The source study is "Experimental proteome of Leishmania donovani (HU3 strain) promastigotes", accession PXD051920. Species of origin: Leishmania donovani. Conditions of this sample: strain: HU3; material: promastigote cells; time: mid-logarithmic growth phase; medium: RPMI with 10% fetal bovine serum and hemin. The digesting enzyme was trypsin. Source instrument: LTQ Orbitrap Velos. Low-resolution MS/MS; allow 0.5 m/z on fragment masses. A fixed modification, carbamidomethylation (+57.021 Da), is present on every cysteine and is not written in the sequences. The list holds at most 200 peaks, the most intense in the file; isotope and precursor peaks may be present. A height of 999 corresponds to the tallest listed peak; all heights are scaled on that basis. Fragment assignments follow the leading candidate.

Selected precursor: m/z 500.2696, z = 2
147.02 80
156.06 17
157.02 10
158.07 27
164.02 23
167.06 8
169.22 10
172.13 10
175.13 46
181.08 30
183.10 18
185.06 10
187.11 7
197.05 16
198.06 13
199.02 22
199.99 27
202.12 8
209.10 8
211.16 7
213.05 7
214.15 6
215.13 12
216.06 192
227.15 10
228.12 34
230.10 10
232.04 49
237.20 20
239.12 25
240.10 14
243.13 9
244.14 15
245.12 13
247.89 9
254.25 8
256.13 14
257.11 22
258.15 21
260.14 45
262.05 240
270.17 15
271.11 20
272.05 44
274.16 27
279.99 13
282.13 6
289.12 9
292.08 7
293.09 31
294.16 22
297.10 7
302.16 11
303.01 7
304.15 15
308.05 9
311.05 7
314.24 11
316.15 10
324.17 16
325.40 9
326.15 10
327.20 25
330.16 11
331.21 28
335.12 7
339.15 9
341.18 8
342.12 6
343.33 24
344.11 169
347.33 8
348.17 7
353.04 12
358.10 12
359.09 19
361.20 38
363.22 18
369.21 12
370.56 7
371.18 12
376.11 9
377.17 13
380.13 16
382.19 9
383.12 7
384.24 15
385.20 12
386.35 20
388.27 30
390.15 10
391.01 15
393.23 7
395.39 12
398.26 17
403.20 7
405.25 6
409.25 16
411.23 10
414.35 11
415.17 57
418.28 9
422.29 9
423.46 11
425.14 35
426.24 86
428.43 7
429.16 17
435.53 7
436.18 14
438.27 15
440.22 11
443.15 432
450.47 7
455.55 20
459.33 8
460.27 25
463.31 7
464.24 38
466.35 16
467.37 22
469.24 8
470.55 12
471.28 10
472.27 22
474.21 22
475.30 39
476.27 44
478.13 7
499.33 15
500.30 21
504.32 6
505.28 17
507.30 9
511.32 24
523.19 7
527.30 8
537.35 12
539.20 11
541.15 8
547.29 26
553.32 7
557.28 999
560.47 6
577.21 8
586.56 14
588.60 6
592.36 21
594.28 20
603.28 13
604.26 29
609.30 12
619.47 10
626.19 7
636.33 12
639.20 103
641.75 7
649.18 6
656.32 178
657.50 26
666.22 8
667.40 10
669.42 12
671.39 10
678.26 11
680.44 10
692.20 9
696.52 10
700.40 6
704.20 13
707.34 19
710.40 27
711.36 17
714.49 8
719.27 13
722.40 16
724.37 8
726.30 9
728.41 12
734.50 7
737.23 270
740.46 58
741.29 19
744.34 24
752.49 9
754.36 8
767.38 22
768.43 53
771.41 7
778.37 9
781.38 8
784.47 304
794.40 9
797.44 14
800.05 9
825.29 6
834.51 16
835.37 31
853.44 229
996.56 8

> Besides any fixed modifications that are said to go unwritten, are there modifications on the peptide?
None to report.

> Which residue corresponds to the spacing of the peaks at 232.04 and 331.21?
The gap equals 99.17 and corresponds to valine (V), which has a residue mass of 99.07.

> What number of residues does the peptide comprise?
The peptide has 9 residues.

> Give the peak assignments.
557.28 → y5+
443.15 → b4+
784.47 → y7+
216.06 → b2+
656.32 → y6+
344.11 → b3+
426.24 → b4-NH3+
415.17 → a4+
768.43 → b7+
232.04 → y2+
175.13 → y1+
425.14 → b4-H2O+
331.21 → y3+
158.07 → y1-NH3+
657.50 → y6+ M+1
327.20 → b3-NH3+
460.27 → y4+
199.02 → b2-NH3+
767.38 → y7-NH3+

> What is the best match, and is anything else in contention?
SQQVPEVGR [99%]

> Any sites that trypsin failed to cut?
No.

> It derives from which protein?
RNA recognition motif family protein (CGC20_15575, A0A3Q8IF50), residues 187 to 195.

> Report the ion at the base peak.
The peak at m/z 557.28 belongs to y5+, i.e. the last 5 residues (PEVGR), charge 1+.